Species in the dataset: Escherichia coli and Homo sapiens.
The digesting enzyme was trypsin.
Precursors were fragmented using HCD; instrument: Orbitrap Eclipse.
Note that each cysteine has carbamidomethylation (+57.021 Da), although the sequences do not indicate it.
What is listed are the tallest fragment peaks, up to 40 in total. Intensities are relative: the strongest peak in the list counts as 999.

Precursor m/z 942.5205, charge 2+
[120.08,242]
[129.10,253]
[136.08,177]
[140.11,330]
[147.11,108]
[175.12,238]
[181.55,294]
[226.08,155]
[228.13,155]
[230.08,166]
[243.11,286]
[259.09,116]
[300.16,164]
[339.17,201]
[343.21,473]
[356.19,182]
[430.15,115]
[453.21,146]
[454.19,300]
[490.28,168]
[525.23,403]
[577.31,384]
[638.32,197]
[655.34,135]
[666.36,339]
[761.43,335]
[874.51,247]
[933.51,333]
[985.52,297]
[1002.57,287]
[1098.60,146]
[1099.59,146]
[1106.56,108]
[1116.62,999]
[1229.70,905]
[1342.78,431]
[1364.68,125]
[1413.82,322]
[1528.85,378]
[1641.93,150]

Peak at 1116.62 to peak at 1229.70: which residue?
The residue mass of leucine or isoleucine (L/I) is 113.08, which matches the gap of 113.08.

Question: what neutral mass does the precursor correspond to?
Subtract 1.00728 from the m/z and multiply the result by 2: 1883.026 Da.

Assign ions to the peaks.
120.08 immonium F; 175.12 y1; 226.08 b2-17; 228.13 internal NL; 243.11 b2; 300.16 internal LDA; 339.17 b3-17; 343.21 y3; 356.19 b3; 453.21 b4-18; 454.19 b4-17; 490.28 y4; 525.23 b5-17; 577.31 y5; 638.32 b6-17; 655.34 b6; 761.43 y6; 874.51 y7; 933.51 precursor-18^2; 1002.57 y8; 1098.60 y9-18; 1099.59 y9-17; 1116.62 y9; 1229.70 y10; 1342.78 y11; 1413.82 y12; 1528.85 y13; 1641.93 y14

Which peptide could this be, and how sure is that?
- QNLDALLNQLK(prop)SFPAR, high